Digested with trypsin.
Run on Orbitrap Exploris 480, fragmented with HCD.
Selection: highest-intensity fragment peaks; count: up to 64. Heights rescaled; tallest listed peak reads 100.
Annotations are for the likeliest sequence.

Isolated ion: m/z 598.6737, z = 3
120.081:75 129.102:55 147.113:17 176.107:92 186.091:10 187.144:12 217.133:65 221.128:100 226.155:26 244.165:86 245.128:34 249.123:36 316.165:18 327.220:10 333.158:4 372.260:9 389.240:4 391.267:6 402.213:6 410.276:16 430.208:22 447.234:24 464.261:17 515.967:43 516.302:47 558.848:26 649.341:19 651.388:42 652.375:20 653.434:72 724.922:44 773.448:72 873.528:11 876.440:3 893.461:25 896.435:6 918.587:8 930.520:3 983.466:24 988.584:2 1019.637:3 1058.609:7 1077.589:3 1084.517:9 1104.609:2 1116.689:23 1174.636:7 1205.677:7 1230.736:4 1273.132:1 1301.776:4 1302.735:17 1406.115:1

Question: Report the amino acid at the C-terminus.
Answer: K, that is, lysine.

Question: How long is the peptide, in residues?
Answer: Peptide length = 16 residues.

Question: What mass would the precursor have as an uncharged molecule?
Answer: Multiplying (m/z − 1.00728) by 3 gives a neutral mass of 1792.999 Da.

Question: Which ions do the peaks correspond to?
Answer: {"147.113": "y1 +K", "244.165": "y2 +P", "372.260": "y3 +K", "653.434": "y6 +PLA", "327.220": "y6++", "391.267": "y7++ +K", "918.587": "y8 +H", "1019.637": "y9 +T", "1116.689": "y10 +P", "558.848": "y10++", "1230.736": "y11 +N", "1301.776": "y12 +A", "651.388": "y12++", "724.922": "y13++ +F", "773.448": "y14++ +P", "515.967": "y14+++", "249.123": "b2 +FT", "129.102": "y1-H2O", "226.155": "y2-H2O", "221.128": "a2", "217.133": "int PF-CO", "245.128": "int PF", "316.165": "int PFA", "333.158": "int FAN", "410.276": "int KPLA", "430.208": "int PFAN", "464.261": "int PTHK", "120.081": "imm. F", "516.302": "y14+++ M+1"}

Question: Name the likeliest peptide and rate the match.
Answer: FTPFANPTHKPLAKPK (prob. 99%)